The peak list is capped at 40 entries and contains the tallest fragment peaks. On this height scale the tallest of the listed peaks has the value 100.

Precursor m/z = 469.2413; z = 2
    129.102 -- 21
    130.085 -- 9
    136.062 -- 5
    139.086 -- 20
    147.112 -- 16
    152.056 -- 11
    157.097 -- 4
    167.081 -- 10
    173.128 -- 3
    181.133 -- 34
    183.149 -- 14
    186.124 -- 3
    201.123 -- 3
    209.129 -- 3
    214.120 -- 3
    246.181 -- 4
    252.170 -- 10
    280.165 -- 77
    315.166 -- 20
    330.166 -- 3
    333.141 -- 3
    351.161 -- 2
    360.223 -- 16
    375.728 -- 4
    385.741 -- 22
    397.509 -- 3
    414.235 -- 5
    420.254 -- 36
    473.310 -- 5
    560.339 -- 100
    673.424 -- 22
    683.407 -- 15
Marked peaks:
147.112 → y1 +K
246.181 → y2 +V
360.223 → y3 +N
473.310 → y4 +I
560.339 → y5 +S
673.424 → y6 +I
385.741 → y7++ +P
129.102 → y1-H2O
130.085 → y1-NH3
167.081 → b2-H3PO4
280.165 → b3-H3PO4
420.254 → parent-H3PO4++
173.128 → internal IS-CO
186.124 → internal NV-CO
201.123 → internal IS
214.120 → internal NV
315.166 → internal SIN
414.235 → internal SINV
Candidate sequences:
1. S[Phospho]PISINVK, very high
Modified residues: phosphorylation on S1; Chemical formula: C38H69N10O15P; Calculated mass: 936.4681 Da; Precursor mass error: -0.1 ppm; Share of listed intensity explained: 74%; Bonds covered: 7 of 7; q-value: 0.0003; Protein: Cyclin-L1 (CCNL1, Q9UK58); Organism: Homo sapiens; Observed mass: 936.468 Da; Order taken from the database: none

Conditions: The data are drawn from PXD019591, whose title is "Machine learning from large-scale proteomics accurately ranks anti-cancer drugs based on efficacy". In terms of species, the sample is from Homo sapiens. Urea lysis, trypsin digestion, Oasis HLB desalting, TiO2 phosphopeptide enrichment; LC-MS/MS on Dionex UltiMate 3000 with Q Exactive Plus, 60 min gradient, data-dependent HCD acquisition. Cleavage enzyme: trypsin. For these measurements the instrument was Q Exactive Plus.